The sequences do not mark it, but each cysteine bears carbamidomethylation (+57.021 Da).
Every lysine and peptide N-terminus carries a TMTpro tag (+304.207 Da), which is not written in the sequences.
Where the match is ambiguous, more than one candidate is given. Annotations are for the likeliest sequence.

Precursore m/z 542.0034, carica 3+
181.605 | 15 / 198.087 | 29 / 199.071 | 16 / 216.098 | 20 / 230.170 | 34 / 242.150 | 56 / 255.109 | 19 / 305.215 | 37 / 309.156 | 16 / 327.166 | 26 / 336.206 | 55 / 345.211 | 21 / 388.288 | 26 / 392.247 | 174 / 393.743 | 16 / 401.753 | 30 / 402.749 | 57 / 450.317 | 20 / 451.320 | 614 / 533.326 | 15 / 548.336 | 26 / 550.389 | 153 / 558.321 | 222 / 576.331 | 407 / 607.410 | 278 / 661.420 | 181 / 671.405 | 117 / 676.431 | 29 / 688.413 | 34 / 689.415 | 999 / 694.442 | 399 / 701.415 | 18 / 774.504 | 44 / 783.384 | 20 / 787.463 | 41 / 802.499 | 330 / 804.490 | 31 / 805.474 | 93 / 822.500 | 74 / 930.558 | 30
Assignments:
- 451.32: y1 +K
- 550.39: y2 +V
- 607.41: y3 +G
- 694.44: y4 +S
- 822.50: y5 +Q
- 392.25: b1 +S
- 576.33: b3 +PS
- 689.42: b4 +L
- 802.50: b5 +L
- 930.56: b6 +Q
- 676.43: y4-H2O
- 804.49: y5-H2O
- 805.47: y5-NH3
- 402.75: y5-H2O^2
- 558.32: b3-H2O
- 671.41: b4-H2O
- 548.34: a3
- 661.42: a4
- 774.50: a5
- 198.09: internal-QS-H2O
- 216.10: internal-QS
- 242.15: internal-LQ
- 305.22: intact tag
Proposed peptides:
* SPSLLQSGVK (confidence 99%)
Modifications: only the fixed ones
Formula: C60[13C]14H128N14[15N]4O21
Theoretical neutral mass: 1622.9853 Da
Mass error: +1.9 ppm
Intensity explained: 91%
Backbone bonds with an ion: 8 of 9
Observed mass: 1622.988 Da

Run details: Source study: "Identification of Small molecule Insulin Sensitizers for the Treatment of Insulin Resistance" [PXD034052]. The sample is from Mus musculus. Recorded for this sample: multiplex: pooled TMTpro-16plex channels of mixed experimental conditions. The digesting enzyme was trypsin. Setup: Orbitrap Eclipse, HCD.